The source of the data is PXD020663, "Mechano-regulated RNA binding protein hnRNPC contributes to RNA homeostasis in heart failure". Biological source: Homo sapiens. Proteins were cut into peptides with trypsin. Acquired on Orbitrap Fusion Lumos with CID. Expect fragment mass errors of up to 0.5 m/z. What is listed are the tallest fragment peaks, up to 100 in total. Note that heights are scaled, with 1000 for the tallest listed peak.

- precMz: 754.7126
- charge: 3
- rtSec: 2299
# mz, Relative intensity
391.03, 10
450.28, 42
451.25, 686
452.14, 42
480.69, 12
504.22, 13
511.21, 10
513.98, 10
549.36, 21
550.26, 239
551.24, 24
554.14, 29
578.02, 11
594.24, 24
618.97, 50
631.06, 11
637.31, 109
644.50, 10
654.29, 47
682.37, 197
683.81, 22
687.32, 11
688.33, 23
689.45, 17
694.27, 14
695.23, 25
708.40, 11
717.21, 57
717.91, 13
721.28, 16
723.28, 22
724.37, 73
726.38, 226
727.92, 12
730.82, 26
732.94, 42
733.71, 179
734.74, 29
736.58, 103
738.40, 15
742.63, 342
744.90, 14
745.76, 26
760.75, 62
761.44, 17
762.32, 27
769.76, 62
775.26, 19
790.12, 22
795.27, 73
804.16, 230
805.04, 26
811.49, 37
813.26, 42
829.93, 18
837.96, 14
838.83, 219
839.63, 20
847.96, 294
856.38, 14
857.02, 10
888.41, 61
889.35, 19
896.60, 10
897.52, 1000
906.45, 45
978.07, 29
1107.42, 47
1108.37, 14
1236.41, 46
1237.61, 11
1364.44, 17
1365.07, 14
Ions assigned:
  451.25 y1
  452.14 y1 13C
  550.26 y2
  551.24 y2 13C
  554.14 b6²⁺
  637.31 y3
  717.21 b9-H2O²⁺
  724.37 y4
  726.38 b9²⁺
  760.75 b10-H2O²⁺
  762.32 b3
  769.76 b10²⁺
  804.16 b11-H2O²⁺
  811.49 y5
  813.26 b11²⁺
  847.96 b12-H2O²⁺
  897.52 b13-H2O²⁺
  906.45 b13²⁺
  1107.42 b6
  1108.37 b6 13C
  1236.41 b7
  1237.61 b7 13C
Sequence: (tmtpro)-NDK(succ)SEEEQSSSSVK(tmtpro)
Estimated confidence: strong, 90%
Monoisotopic mass: 2261.1156 Da | Mass error: +0.2 ppm | Intensity explained: 63% | Stretches of unproven order: N1-K3, S4-E6, Q8-S9